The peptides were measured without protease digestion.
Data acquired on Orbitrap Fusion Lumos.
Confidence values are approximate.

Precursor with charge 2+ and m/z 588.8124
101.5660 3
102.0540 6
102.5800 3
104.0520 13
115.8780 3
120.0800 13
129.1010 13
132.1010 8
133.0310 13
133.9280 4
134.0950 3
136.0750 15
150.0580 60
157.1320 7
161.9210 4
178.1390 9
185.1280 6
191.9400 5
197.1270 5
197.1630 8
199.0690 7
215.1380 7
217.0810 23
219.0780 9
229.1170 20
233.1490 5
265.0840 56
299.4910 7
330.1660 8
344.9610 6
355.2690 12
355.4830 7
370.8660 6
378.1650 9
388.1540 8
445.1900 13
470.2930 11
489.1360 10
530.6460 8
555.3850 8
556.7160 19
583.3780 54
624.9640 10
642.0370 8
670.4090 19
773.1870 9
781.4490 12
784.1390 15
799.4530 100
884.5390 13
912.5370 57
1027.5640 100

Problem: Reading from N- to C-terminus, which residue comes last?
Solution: Methionine, written M.

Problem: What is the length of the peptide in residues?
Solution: 10 residues.

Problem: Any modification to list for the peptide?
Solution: None.

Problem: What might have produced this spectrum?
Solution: KLLDISELDM, probability 0.99

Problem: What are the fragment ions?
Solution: 102.0540 (immonium E) | 104.0520 (immonium M) | 150.0580 (y1) | 199.0690 (int(SE-H2O)) | 217.0810 (int(SE)) | 229.1170 (int(LD)) | 265.0840 (y2) | 330.1660 (int(ISE)) | 355.2690 (b3) | 378.1650 (y3) | 445.1900 (int(DISE)) | 470.2930 (b4) | 555.3850 (a5) | 583.3780 (b5) | 670.4090 (b6) | 781.4490 (b7-H2O) | 799.4530 (b7) | 884.5390 (a8) | 912.5370 (b8) | 1027.5640 (b9)

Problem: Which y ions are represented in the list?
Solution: y1, y2 and y3.

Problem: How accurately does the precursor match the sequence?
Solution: theoretical_mz=588.8127; error=-0.4 ppm.

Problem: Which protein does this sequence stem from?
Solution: Negative elongation factor A (NELFA, Q9H3P2, Homo sapiens), residues 255 to 264.